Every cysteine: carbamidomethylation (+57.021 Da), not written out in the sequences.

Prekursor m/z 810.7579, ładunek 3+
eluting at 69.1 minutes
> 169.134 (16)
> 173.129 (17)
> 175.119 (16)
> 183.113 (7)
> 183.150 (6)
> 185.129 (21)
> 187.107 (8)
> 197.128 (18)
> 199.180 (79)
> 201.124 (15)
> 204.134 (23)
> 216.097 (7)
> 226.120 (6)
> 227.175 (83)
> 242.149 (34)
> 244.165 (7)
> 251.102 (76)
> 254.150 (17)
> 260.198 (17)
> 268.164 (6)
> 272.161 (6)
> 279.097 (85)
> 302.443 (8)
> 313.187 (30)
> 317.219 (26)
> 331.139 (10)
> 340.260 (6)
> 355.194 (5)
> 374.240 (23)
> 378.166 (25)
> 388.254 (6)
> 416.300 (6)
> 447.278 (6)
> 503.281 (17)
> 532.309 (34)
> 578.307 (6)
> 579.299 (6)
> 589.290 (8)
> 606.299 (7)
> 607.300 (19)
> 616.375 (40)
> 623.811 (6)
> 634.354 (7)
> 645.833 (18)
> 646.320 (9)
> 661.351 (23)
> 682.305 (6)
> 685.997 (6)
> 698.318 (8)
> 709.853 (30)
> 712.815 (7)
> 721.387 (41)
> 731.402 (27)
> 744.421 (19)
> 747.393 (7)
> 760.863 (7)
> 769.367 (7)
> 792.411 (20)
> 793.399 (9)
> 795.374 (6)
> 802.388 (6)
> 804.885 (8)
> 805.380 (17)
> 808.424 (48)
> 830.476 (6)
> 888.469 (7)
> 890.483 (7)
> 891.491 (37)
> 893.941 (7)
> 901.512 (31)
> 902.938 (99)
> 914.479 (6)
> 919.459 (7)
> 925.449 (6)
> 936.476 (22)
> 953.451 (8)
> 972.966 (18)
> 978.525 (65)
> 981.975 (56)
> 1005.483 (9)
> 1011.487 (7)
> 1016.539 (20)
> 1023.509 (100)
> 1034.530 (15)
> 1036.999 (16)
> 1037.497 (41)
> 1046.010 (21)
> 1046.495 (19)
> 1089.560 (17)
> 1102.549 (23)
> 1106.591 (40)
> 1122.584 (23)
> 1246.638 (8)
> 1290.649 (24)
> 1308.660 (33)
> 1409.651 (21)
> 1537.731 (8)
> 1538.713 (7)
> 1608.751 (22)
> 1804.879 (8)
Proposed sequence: ILLQGTPVAQM(diox)TEDAVDAERLK
Posterior probability: 0.90
Modified residues: dioxidation on M11; Chemical formula: C103H176N28O37S; Mass error: +1.9 ppm; Intensity explained: 34%; Bond coverage: 16 of 21; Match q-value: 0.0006; From protein: Complement C3 (C3, P01024); Location: 980-1001; Protein's organism: Homo sapiens; Observed mass: 2429.252 Da; Stretches of unproven order: P7-V8, T12-E13, A18-E19, L21-K22
Fragment annotation:
a2+	199.180
b2+	227.175
y2+	260.198
internal PVA	268.164
b3+	340.260
y3+	416.300
y5+	616.375
y11++	623.811
y6+	731.402
y13-NH3++	760.863
y13++	769.367
y14++	804.885
y7+	830.476
y16-H2O++	893.941
y8+	901.512
y16++	902.938
y17++	953.451
y18-H2O++	972.966
y18++	981.975
y9+	1016.539
y19-H2O++	1036.999
y19-NH3++	1037.497
y19++	1046.010
y20++	1102.549
y11+	1246.638
y12+	1409.651
y13+	1537.731
y14+	1608.751
y16+	1804.879

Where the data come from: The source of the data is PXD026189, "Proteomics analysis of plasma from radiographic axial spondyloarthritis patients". The sample material stems from Homo sapiens. Experimental condition: material: depleted plasma; treatment: adalimumab; clinical group: axial spondyloarthritis, non-responder. The proteins had been digested by trypsin. Spectra were acquired on Q Exactive HF.